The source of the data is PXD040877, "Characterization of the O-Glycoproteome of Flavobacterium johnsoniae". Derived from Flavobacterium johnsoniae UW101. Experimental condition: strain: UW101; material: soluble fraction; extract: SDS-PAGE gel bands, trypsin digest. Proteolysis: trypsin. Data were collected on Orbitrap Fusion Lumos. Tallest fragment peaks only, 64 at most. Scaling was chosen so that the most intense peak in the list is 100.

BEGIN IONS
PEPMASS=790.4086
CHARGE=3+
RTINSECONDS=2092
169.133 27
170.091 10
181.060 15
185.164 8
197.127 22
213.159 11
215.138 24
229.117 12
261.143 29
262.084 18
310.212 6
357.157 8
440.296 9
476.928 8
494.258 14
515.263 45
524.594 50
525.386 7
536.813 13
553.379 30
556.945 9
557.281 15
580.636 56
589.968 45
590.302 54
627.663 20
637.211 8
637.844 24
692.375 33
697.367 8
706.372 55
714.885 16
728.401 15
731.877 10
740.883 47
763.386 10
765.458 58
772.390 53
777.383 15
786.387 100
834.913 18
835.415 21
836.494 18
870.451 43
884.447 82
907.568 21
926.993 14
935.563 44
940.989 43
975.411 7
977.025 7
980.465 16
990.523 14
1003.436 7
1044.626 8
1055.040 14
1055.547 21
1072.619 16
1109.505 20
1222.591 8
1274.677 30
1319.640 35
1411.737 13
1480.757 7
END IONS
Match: RAVILPDAVHSDHC[+57.0215]PVLVEIE
ID confidence: firm
Modified residues: carbamidomethylation on C14
Molecular formula: C104H169N29O32S
Calculated monoisotopic mass: 2368.2209 Da
Precursor mass error: -7.1 ppm
Explained intensity: 52%
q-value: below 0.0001
Protein: Exodeoxyribonuclease III Xth (Fjoh_0832, A5FLQ0)
Position in protein: 233-253
Species: Flavobacterium johnsoniae
Residues the ladder does not order: R1-I4, P6-D7, S11-D12, I20-E21
Peak labels: 169.133 -> internal PV-CO; 185.164 -> internal VI-CO; 197.127 -> internal PV; 213.159 -> internal VI; 229.117 -> internal VE; 261.143 -> y2; 310.212 -> internal PVL; 357.157 -> internal C[+57.0215]PV; 440.296 -> b4; 525.386 -> a5; 536.813 -> b10 2+; 553.379 -> b5; 637.844 -> b12 2+; 697.367 -> b13-H2O 2+; 706.372 -> b13 2+; 765.458 -> b7; 777.383 -> b14-H2O 2+; 786.387 -> b14 2+; 834.913 -> b15 2+; 835.415 -> b15 2+ 13C; 836.494 -> b8; 884.447 -> b16 2+; 907.568 -> a9; 935.563 -> b9; 940.989 -> b17 2+; 990.523 -> b18 2+; 1044.626 -> a10; 1055.040 -> b19 2+; 1055.547 -> b19 2+ 13C; 1072.619 -> b10; 1274.677 -> b12; 1411.737 -> b13